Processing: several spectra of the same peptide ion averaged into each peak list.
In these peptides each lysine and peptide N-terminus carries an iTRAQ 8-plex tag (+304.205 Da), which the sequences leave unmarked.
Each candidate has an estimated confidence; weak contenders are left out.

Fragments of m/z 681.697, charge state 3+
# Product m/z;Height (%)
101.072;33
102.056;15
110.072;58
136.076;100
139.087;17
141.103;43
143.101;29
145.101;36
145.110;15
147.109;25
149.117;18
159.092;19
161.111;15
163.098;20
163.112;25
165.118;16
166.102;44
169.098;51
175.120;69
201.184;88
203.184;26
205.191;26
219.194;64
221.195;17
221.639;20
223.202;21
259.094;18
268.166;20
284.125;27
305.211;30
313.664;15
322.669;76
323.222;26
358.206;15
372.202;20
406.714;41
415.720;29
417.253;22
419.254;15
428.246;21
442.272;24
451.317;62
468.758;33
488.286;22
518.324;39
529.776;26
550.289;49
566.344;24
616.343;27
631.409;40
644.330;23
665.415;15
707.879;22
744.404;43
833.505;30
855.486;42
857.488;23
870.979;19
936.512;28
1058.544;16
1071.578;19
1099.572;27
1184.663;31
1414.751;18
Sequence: HSDVSLDQLQQALER - high
Modified residues: only the fixed ones; Explained intensity: 32%; Order not fixed by the main ion series: S2-D3, L6-D7, L13-E14
Fragment assignments: 175.12 = y1, 417.25 = y3, 488.29 = y4, 616.34 = y5, 744.40 = y6, 857.49 = y7, 442.27 = b1, 221.64 = b1 2+, 644.33 = b3, 322.67 = b3 2+, 372.20 = b4 2+, 415.72 = b5 2+, 1058.54 = b7, 529.78 = b7 2+, 313.66 = b3-H2O 2+, 406.71 = b5-H2O 2+, 101.07 = imm. Q, 102.06 = imm. E, 110.07 = imm. H, 305.21 = tag ion

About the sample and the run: Biological source: Escherichia coli. Precursor fragmentation: HCD.